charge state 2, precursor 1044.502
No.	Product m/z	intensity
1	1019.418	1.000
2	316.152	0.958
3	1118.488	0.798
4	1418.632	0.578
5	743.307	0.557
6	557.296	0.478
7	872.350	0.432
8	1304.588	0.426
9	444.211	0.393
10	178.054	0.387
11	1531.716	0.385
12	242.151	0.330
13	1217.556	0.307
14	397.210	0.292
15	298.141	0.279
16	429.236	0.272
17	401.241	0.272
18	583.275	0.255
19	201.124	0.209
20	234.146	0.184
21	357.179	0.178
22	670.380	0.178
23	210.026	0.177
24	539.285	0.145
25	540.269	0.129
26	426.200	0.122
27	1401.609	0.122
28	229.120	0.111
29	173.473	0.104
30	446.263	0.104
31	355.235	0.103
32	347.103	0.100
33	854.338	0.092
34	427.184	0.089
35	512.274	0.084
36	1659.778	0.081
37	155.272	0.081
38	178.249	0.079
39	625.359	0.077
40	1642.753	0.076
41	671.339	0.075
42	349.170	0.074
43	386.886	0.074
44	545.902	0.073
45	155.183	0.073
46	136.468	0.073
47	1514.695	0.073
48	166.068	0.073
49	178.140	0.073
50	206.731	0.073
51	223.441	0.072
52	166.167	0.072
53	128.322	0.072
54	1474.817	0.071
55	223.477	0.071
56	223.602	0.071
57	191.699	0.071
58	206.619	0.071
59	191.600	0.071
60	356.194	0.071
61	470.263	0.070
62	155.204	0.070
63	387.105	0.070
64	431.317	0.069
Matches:
  ISDLQLNSVVFEC[Carbamidomethyl]GEYSK (very strong, 99%)
Chemical formula: C91H142N22O32S
Theoretical neutral mass: 2086.9881 Da
Share of listed intensity explained: 78%
Stretches of unproven order: I1-S2, G14-E15, S17-K18
Fragment matches: 234.146 = y2 | 397.210 = y3 | 583.275 = y5 | 743.307 = y6 | 872.350 = y7 | 1019.418 = y8 | 1118.488 = y9 | 1217.556 = y10 | 1304.588 = y11 | 1418.632 = y12 | 1531.716 = y13 | 1659.778 = y14 | 201.124 = b2 | 316.152 = b3 | 429.236 = b4 | 557.296 = b5 | 670.380 = b6 | 854.338 = y7-H2O | 1401.609 = y12-NH3 | 1514.695 = y13-NH3 | 1642.753 = y14-NH3 | 298.141 = b3-H2O | 539.285 = b5-H2O | 540.269 = b5-NH3 | 401.241 = a4 | 229.120 = DL internal | 242.151 = LQ internal | 347.103 = EC[Carbamidomethyl]G internal | 355.235 = LQL internal | 356.194 = QLN internal | 357.179 = DLQ internal | 444.211 = SDLQ internal | 470.263 = DLQL internal

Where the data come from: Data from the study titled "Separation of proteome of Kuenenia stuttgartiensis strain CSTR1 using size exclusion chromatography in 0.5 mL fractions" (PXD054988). Sample: Candidatus Kuenenia stuttgartensis. The sample: run type: fraction series; strain: CSTR1; material: cell extract; extract: size exclusion fraction F3 (0.5 mL); fraction: F3. enzyme=trypsin. Acquisition details: instrument Orbitrap Fusion, fragmentation HCD.